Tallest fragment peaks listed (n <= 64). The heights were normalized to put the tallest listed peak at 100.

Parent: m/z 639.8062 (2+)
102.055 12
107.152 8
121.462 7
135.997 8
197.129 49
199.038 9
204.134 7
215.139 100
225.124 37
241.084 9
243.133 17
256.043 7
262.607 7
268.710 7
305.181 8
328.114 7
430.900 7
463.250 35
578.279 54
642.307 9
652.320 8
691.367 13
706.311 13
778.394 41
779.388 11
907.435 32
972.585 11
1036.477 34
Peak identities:
y2 +GK: 204.134
y3 +T: 305.181
y5 +SA: 463.250
y6 +D: 578.279
y7 +I: 691.367
y8 +S: 778.394
y9 +E: 907.435
y10 +E: 1036.477
b2 +EI: 243.133
b2-18: 225.124
a1: 102.055
a2: 215.139
Putative peptide: EIEESIDSATGK - secure
Chemical formula: C52H87N13O24
Monoisotopic mass: 1277.5987 Da
Precursor error: -0.7 ppm
Backbone bonds with an ion: 8 of 11
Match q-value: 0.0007
Taxon: Clostridioides difficile
Neutral mass: 1277.598 Da
Residues the ladder does not order: E1-I2, S8-A9, G11-K12

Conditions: In terms of species, the sample is from Clostridioides difficile 630. The study follows the proteome of Clostridioides difficile 630Δerm adapting to a sublethal dose of the antimicrobial peptide nisin. Cultures in three biological replicates were sampled before treatment and 90 and 180 min after nisin addition. Cytosolic and membrane-enriched fractions were analysed separately by gel-based LC-MS/MS. Digest: trypsin. How were the ions fragmented? By HCD.